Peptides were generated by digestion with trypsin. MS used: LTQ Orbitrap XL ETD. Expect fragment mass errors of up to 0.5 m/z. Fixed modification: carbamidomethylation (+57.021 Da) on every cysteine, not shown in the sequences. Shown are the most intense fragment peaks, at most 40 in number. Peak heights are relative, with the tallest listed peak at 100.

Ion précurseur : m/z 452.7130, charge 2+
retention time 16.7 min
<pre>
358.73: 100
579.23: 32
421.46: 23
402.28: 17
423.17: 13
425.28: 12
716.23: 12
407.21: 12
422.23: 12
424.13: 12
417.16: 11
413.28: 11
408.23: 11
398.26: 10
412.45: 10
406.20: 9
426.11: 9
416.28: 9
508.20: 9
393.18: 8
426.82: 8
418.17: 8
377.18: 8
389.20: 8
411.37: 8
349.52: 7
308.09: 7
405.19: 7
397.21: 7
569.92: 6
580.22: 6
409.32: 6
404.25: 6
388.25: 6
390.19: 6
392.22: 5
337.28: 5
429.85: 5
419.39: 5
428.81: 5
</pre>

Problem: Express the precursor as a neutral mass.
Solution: The calculation (m/z − 1.00728) × 2 returns 903.411 Da.

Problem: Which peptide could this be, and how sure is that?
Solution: TSHAMTEK (confidence 99%)

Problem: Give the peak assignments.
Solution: 308.09 -> b3-H2O | 358.73 -> y6^2 | 377.18 -> y3 | 397.21 -> b4 | 402.28 -> y7^2 | 508.20 -> y4 | 579.23 -> y5 | 580.22 -> y5 M+1 | 716.23 -> y6

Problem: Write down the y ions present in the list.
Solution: y3, y4, y5, y6 and y7.

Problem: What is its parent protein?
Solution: 40S ribosomal protein S8 (TCDM_07254, V5BJK3), residues 177 to 184.